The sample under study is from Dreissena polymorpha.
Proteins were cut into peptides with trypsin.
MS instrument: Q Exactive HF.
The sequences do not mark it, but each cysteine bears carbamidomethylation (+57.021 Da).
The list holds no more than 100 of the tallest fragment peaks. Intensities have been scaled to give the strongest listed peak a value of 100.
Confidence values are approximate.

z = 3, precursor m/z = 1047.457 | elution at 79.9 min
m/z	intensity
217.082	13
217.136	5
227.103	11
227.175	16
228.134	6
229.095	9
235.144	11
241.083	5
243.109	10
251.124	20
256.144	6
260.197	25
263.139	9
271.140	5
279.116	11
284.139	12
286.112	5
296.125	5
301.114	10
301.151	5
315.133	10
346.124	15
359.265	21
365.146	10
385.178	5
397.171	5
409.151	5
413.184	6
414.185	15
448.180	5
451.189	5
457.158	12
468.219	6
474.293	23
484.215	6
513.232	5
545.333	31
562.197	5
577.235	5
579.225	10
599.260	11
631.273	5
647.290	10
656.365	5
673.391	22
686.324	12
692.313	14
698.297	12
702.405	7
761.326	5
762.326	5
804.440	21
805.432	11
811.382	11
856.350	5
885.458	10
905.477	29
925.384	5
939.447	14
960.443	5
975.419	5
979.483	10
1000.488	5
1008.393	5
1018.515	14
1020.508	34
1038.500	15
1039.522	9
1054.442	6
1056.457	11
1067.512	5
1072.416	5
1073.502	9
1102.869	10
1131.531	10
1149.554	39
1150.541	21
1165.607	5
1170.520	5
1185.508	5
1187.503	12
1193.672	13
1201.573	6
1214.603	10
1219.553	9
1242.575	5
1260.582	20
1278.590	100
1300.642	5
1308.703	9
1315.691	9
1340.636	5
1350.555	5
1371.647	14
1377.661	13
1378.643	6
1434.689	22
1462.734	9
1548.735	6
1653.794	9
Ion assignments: 217.082 internal-DT, 229.095 internal-NN, 243.109 internal-GAN, 251.124 a2, 260.197 y2, 271.140 internal-NGV, 279.116 b2, 301.114 internal-GNE, 315.133 internal-QAD, 346.124 internal-EDT, 359.265 y3, 365.146 internal-SYN, 474.293 y4, 545.333 y5, 562.197 b5-NH3, 579.225 b5, 656.365 y6-NH3, 673.391 y6, 692.313 b6, 761.326 b7-H2O, 762.326 b7-NH3, 804.440 y7, 905.477 y8, 925.384 b8-NH3, 1020.508 y9, 1056.457 b9, 1131.531 y10-H2O, 1149.554 y10, 1187.503 b10, 1260.582 y11-H2O, 1278.590 y11, 1350.555 b11, 1377.661 y12, 1434.689 y13, 1548.735 y14
Proposed peptide: MFGNELSYNMYGANNGVEEDTMQADVLK
Match confidence: very strong, 99%
Next best: none in contention
PTMs: none; Elemental formula: C133H202N34O48S3; Explained intensity: 53%; Bond coverage: 19 of 27; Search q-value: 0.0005; Protein match: Vitellinogen open beta-sheet domain-containing protein (DPMN_105046, A0A9D4HE49); Organism: Dreissena polymorpha; Precursor neutral mass: 3139.349 Da; Order not shown by the fragments: M1-F2, G3-E5, S7-N9, G12-N14, L27-K28